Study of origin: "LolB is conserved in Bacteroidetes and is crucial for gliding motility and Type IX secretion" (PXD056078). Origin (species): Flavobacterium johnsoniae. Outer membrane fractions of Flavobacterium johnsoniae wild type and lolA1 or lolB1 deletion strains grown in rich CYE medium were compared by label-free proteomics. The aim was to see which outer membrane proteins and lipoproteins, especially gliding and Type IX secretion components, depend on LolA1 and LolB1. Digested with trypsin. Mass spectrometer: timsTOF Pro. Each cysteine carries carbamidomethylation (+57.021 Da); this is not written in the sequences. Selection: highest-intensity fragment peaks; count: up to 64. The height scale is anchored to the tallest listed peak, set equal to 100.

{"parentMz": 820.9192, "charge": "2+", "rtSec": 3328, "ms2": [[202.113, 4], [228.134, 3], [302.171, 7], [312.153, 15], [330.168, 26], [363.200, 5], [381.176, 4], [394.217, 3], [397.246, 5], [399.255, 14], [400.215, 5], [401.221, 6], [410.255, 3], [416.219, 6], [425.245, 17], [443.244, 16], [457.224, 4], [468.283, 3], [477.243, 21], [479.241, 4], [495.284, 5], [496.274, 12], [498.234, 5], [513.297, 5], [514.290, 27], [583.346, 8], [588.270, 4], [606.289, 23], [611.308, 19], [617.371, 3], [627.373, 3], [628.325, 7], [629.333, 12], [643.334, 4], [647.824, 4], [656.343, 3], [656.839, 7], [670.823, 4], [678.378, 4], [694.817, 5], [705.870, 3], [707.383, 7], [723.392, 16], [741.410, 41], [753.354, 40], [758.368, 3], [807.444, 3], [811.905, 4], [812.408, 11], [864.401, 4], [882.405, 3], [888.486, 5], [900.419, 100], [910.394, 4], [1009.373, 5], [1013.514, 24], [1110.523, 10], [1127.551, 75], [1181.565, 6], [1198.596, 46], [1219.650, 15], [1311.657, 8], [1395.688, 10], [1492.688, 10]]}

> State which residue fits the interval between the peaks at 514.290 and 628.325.
The step is 114.035; asparagine (N) has residue mass 114.043 and matches it.

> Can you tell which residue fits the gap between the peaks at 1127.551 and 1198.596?
Spacing 71.045 -> alanine (A), residue mass 71.037.

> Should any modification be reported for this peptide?
No, none.

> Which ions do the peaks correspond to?
363.200 y3 +STR, 477.243 y4 +N, 606.289 y5 +E, 753.354 y6 +F, 900.419 y7 +F, 1013.514 y8 +I, 1127.551 y9 +N, 1198.596 y10 +A, 1311.657 y11 +I, 656.343 y11++, 330.168 b3 +DIT, 443.244 b4 +I, 514.290 b5 +A, 628.325 b6 +N, 741.410 b7 +I, 888.486 b8 +F, 588.270 y5-H2O, 882.405 y7-H2O, 1110.523 y9-NH3, 1181.565 y10-NH3, 647.824 y11-NH3++, 1395.688 y12-NH3, 312.153 b3-H2O, 425.245 b4-H2O, 496.274 b5-H2O, 611.308 b6-NH3, 723.392 b7-H2O, 302.171 a3, 811.905 p-H2O++, 812.408 p-NH3++, 228.134 int NI

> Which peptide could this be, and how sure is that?
DITIANIFFENSTR, confident, 99%